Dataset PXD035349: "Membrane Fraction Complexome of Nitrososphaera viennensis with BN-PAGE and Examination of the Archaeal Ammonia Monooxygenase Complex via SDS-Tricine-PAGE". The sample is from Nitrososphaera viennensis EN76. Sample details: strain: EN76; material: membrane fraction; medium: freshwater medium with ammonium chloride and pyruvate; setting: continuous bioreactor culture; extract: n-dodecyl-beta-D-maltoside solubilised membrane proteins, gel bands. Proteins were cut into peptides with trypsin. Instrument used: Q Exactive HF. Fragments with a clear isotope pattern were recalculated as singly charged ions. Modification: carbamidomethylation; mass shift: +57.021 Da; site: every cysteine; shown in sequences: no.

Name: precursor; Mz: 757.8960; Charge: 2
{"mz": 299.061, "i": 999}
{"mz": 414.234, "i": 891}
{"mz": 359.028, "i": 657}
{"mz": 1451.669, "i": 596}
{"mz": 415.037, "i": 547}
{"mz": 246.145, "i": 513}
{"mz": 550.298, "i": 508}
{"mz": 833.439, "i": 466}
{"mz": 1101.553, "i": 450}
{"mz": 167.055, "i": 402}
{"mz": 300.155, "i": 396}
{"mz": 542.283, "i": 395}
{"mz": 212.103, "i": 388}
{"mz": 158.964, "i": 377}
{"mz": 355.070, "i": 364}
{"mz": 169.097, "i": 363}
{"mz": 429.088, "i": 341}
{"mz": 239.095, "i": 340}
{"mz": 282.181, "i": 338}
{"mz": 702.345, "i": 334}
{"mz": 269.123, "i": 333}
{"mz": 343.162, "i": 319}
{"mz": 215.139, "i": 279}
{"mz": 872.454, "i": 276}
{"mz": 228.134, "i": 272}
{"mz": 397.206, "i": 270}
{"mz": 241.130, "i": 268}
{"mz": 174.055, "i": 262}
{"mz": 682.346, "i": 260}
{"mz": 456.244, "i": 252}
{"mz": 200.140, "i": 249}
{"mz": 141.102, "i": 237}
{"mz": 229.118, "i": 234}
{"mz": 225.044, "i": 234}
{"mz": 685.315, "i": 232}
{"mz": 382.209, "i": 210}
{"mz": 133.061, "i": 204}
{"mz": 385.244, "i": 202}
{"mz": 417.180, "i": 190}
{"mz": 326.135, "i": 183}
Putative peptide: QVDITYIGPNPAIN - confident, 99%
Formula: C68H107N17O22; Precursor error: -0.1 ppm; Bonds covered: 7 of 13; Measured neutral mass: 1513.777 Da; Cleavage: one end was not made by the enzyme; Residues the ladder does not order: Q1-V2, T5-I7, G8-N10, P11-A12
Matched peaks: {"y1": 133.061, "y2": 246.145, "y4": 414.234, "y7": 682.346, "b2": 228.134, "b3": 343.162, "b4": 456.244, "b7": 833.439, "b10": 1101.553, "y2-NH3": 229.118, "y3-NH3": 300.155, "y4-NH3": 397.206, "b3-NH3": 326.135, "b6-H2O": 702.345, "b8-H2O": 872.454, "a2": 200.140, "internal-GPN": 269.123, "internal-PAI": 282.181, "internal-IGPN": 382.209}